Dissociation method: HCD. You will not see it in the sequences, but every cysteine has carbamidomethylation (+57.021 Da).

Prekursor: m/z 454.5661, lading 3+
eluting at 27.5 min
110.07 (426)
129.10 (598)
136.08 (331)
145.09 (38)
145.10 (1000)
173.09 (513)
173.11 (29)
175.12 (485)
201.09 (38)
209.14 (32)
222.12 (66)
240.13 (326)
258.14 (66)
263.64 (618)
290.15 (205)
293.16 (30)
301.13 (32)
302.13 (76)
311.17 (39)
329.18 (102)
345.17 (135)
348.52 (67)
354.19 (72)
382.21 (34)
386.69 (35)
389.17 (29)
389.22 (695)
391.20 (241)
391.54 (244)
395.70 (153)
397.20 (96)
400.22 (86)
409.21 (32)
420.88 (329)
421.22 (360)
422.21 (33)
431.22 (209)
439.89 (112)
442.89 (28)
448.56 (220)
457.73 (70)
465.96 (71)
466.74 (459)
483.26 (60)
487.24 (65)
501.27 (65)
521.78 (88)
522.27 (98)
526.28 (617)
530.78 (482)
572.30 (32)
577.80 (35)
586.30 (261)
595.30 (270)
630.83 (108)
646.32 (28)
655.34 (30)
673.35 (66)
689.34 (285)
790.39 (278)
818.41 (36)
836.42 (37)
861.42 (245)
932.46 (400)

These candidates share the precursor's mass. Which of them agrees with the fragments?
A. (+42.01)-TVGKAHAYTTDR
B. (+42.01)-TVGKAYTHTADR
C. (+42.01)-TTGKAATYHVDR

Choice C, (+42.01)-TTGKAATYHVDR. Matched b and y ion counts: 4 for A, 3 for B and 20 for C.

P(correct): 0.99
Assigned peaks:
175.12 y_1+ +R
290.15 y_2+ +D
389.22 y_3+ +V
526.28 y_4+ +H
263.64 y_4++
689.34 y_5+ +Y
345.17 y_5++
790.39 y_6+ +T
395.70 y_6++
861.42 y_7+ +A
431.22 y_7++
932.46 y_8+ +A
466.74 y_8++
530.78 y_9++ +K
354.19 y_9+++
302.13 b_3+ +(+42.01)-TTG
501.27 b_5+ +KA
572.30 b_6+ +A
673.35 b_7+ +T
836.42 b_8+ +Y
487.24 b_9++ +H
386.69 y_6-H2O++
422.21 y_7-H2O++
457.73 y_8-H2O++
521.78 y_9-H2O++
522.27 y_9-NH3++
483.26 b_5-H2O+
655.34 b_7-H2O+
818.41 b_8-H2O+
448.56 prec-H2O+++
145.10 int. AT-CO
173.09 int. AT
301.13 int. YH
110.07 H immonium
136.08 Y immonium